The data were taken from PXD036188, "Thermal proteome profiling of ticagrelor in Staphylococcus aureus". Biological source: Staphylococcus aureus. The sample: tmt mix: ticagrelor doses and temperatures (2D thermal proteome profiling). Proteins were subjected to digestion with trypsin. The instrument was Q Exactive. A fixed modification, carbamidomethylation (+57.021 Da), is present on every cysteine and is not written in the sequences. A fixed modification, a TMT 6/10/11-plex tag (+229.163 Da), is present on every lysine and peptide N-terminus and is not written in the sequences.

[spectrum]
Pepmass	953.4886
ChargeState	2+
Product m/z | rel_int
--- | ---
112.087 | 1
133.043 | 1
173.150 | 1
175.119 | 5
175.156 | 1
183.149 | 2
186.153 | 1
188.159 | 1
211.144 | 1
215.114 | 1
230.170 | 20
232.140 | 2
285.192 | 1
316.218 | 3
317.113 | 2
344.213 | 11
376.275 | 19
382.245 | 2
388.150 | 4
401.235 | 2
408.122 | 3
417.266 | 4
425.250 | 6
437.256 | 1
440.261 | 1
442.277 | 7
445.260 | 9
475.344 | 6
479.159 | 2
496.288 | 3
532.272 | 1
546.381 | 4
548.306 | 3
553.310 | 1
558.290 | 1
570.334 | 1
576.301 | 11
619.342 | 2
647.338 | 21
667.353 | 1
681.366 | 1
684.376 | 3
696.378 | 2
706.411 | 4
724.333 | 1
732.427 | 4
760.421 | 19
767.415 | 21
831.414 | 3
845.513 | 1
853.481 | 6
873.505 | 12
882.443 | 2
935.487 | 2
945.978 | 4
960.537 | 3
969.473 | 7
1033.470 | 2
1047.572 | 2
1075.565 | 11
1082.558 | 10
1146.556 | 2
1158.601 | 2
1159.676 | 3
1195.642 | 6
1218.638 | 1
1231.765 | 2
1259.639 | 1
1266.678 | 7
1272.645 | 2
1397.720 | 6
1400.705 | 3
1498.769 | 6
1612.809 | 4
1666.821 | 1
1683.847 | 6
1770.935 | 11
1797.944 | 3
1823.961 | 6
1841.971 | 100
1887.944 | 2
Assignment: NTMAIISDM[Oxidation]NQPLGR
Certainty: 0.99
Calculated monoisotopic mass: 1904.9651 Da; Mass error: -1.3 ppm; Intensity explained: 53%; Protein: Pyrimidine-nucleoside phosphorylase (pdp, Q99SC3); Order not fixed by the main ion series: P12-L13
Peak annotations:
m/z 112.087: Imm-R-NH3
m/z 175.119: y1
m/z 215.114: y2-NH3
m/z 230.170: cleaved tag
m/z 232.140: y2
m/z 316.218: a1
m/z 344.213: b1
m/z 417.266: a2
m/z 425.250: y4-NH3
m/z 442.277: y4
m/z 445.260: b2
m/z 548.306: a3
m/z 553.310: y5-NH3
m/z 558.290: b3-H2O
m/z 570.334: y5
m/z 576.301: b3
m/z 619.342: a4
m/z 647.338: b4
m/z 667.353: y6-NH3
m/z 684.376: y6
m/z 732.427: a5
m/z 760.421: b5
m/z 767.415: y7-CH4SO
m/z 831.414: y7
m/z 845.513: a6
m/z 873.505: b6
m/z 882.443: y8-CH4SO
m/z 960.537: b7
m/z 969.473: y9-CH4SO
m/z 1033.470: y9
m/z 1047.572: a8
m/z 1075.565: b8
m/z 1082.558: y10-CH4SO
m/z 1146.556: y10
m/z 1158.601: b9-CH4SO
m/z 1195.642: y11-CH4SO
m/z 1259.639: y11
m/z 1266.678: y12-CH4SO
m/z 1272.645: b10-CH4SO
m/z 1397.720: y13-CH4SO
m/z 1400.705: b11-CH4SO
m/z 1498.769: y14-CH4SO